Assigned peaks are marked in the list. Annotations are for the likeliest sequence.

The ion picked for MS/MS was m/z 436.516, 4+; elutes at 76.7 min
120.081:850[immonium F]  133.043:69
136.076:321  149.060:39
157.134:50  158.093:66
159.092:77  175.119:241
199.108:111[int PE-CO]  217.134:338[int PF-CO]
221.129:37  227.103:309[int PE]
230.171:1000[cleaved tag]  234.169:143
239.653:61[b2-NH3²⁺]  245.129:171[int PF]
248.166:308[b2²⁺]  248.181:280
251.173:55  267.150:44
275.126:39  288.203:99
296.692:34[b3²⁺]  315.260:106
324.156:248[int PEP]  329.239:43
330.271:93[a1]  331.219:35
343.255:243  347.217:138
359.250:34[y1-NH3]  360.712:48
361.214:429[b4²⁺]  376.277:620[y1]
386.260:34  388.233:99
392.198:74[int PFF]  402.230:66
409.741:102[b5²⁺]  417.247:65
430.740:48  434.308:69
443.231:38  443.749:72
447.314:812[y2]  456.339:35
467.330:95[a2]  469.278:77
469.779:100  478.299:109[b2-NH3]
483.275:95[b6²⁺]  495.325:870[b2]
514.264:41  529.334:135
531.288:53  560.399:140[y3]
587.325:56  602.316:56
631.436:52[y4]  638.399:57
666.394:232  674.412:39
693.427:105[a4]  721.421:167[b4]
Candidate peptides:
1. K(+229.16)HPEPFFALAK(+229.16) (confidence 70%)
2. (+229.16)-KHPEPFFALAK(+229.16) (confidence 25%)
Positional isomers that this scan does not fully resolve.
Organism: Mus musculus; Measured neutral mass: 1742.035 Da

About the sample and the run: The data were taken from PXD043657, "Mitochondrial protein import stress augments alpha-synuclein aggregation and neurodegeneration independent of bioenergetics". The sample derives from Mus musculus. Sample details: material: spinal cord, Triton X-100 insoluble fraction; extract: 0.5% Triton X-100 insoluble fraction. Digested with trypsin. The spectra were recorded on Orbitrap Fusion Lumos.